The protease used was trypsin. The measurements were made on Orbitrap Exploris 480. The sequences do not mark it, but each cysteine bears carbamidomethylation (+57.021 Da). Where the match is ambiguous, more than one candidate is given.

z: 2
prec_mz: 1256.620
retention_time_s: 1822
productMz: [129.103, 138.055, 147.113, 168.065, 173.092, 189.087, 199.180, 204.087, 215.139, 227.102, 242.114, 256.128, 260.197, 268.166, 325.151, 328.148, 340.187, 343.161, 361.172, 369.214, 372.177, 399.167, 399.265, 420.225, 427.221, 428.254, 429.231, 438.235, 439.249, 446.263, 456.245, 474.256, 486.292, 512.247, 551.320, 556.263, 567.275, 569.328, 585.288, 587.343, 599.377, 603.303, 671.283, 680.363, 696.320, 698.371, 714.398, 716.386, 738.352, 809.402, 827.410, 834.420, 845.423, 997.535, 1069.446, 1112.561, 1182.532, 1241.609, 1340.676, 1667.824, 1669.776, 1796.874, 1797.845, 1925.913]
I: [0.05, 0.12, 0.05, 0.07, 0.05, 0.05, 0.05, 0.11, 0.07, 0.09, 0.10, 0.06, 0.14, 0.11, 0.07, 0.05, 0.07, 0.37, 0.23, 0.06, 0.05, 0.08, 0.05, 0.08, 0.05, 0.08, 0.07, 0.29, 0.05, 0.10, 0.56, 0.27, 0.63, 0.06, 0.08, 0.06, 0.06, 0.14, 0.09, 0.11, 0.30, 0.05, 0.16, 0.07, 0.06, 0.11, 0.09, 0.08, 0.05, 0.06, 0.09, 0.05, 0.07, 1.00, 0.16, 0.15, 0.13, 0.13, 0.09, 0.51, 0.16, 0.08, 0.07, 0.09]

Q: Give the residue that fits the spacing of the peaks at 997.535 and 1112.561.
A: The match is aspartate (D): gap 115.026, residue mass 115.027.

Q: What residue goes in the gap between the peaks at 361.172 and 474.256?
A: Taking the difference yields 113.084, in agreement with leucine or isoleucine (L/I), residue mass 113.084.

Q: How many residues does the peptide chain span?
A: It has 22 residues.

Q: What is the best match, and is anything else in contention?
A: {"STATLIEEPTEVEDPWDLPELK": "99%"}

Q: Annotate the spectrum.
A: 129.10 = y_1-H2O+ | 147.11 = y_1+ | 173.09 = internal TA | 189.09 = b_2+ | 215.14 = internal TL | 227.10 = internal EP | 242.11 = b_3-H2O+ | 260.20 = y_2+ | 328.15 = internal EPT | 340.19 = internal LPE | 343.16 = b_4-H2O+ | 361.17 = b_4+ | 372.18 = internal IEE | 399.17 = internal DPW | 427.22 = internal PTEV | 446.26 = a_5+ | 456.25 = b_5-H2O+ | 474.26 = b_5+ | 486.29 = y_4+ | 512.25 = internal PWDL | 556.26 = internal PTEVE | 569.33 = b_6-H2O+ | 587.34 = b_6+ | 599.38 = y_5+ | 698.37 = b_7-H2O+ | 714.40 = y_6+ | 716.39 = b_7+ | 827.41 = b_8-H2O+ | 834.42 = y_14++ | 845.42 = b_8+ | 997.54 = y_8+ | 1112.56 = y_9+ | 1241.61 = y_10+ | 1340.68 = y_11+ | 1667.82 = y_14+ | 1796.87 = y_15+ | 1925.91 = y_16+

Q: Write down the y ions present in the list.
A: y1, y2, y4, y5, y6, y8, y9, y10, y11, y14, y15 and y16.

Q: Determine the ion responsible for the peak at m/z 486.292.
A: m/z 486.292 corresponds to y_4+, i.e. the last 4 residues (PELK), charge 1+.